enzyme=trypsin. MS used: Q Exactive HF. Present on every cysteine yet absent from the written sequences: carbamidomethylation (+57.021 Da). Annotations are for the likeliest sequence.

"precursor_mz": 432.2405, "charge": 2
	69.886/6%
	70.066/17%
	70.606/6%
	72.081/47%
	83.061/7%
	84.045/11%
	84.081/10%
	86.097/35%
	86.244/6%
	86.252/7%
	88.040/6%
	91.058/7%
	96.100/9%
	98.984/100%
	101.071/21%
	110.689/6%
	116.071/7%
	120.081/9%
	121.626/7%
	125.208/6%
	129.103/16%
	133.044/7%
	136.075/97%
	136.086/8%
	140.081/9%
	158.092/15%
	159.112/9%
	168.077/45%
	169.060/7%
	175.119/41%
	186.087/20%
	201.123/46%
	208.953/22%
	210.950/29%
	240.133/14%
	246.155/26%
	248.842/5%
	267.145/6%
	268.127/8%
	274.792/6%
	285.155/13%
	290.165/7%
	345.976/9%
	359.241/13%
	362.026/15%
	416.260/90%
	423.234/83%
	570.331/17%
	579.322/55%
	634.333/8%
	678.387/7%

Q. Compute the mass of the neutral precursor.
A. 862.466 Da, where the mass equals 2 times (m/z − 1.00728).

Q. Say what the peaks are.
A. Imm-V 72.081 | Imm-Q-NH3 84.045 | Imm-L/I 86.097 | a1 101.071 | Imm-Y 136.075 | a2 158.092 | b2-H2O 168.077 | b2-NH3 169.060 | y1 175.119 | b2 186.087 | y2 246.155 | b3-H2O 267.145 | b3-NH3 268.127 | b3 285.155 | y5++ 290.165 | y3 359.241 | y4 416.260 | p-H2O++ 423.234 | y5 579.322 | y6 678.387

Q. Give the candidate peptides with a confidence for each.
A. QGVYGLAR (99%)